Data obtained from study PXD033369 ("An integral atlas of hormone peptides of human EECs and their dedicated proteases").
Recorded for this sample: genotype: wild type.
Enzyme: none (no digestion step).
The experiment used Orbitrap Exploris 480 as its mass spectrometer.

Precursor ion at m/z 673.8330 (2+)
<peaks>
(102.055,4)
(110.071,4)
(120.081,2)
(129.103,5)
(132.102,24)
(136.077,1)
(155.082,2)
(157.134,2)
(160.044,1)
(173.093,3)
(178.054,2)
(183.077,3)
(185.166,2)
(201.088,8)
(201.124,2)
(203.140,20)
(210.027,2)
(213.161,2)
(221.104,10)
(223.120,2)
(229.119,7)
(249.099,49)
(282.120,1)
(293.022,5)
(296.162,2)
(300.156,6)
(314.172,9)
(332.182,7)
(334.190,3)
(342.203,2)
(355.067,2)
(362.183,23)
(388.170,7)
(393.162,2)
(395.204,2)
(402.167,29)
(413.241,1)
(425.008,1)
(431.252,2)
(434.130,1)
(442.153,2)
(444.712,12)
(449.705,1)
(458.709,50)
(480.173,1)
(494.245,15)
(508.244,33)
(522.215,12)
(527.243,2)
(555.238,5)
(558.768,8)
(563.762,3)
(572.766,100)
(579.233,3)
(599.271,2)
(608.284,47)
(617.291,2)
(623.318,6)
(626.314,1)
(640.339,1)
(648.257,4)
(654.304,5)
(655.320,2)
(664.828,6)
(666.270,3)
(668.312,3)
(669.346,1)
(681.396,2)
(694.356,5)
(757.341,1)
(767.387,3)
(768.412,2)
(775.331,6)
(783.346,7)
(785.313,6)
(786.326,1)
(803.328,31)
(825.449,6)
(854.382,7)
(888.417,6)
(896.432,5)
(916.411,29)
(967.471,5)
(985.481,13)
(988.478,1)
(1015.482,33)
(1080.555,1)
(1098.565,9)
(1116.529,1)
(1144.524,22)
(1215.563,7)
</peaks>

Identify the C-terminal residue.
That is leucine or isoleucine (L/I).

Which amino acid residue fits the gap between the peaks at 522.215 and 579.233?
The observed gap, 57.018, agrees with the residue mass of glycine (G), 57.021.

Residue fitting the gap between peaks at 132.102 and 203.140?
The distance between the peaks is 71.038, which fits the residue mass of alanine (A), 71.037.

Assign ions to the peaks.
132.102 y1 +L
203.140 y2 +A
332.182 y3 +E
431.252 y4 +V
681.396 y6 +HL
825.449 y8 +GS
985.481 y9 +C(+57.02)
1098.565 y10 +L
249.099 b2 +(-17.03)-QH
362.183 b3 +L
522.215 b4 +C(+57.02)
579.233 b5 +G
666.270 b6 +S
803.328 b7 +H
402.167 b7²⁺
916.411 b8 +L
458.709 b8²⁺
1015.482 b9 +V
508.244 b9²⁺
1144.524 b10 +E
572.766 b10²⁺
1215.563 b11 +A
608.284 b11²⁺
314.172 y3-H2O
413.241 y4-H2O
967.471 y9-H2O
1080.555 y10-H2O
648.257 b6-H2O
785.313 b7-H2O
393.162 b7-H2O²⁺
449.705 b8-H2O²⁺
563.762 b10-H2O²⁺
221.104 a2
334.190 a3
775.331 a7
888.417 a8
1116.529 a10
664.828 precursor-H2O²⁺
173.093 internal-EA-CO
183.077 internal-EA-H2O
185.166 internal-LV-CO
201.088 internal-EA
201.124 internal-VE-CO
213.161 internal-LV
229.119 internal-VE
282.120 internal-GSH
300.156 internal-VEA
342.203 internal-LVE
395.204 internal-GSHL
442.153 internal-C(+57.02)GSH
102.055 imm. E
110.071 imm. H

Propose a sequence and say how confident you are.
(-17.03)-QHLC(+57.02)GSHLVEAL (very high, 99%)

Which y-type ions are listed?
y1, y2, y3, y4, y6, y8, y9 and y10.

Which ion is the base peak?
Identity of m/z 572.766: b10²⁺ - the first 10 residues (QHLCGSHLVE), charge 2+.

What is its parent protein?
Insulin, isoform 2 (INS-IGF2, F8WCM5), residues 28 to 39; it is shared, with other genes numbering 1.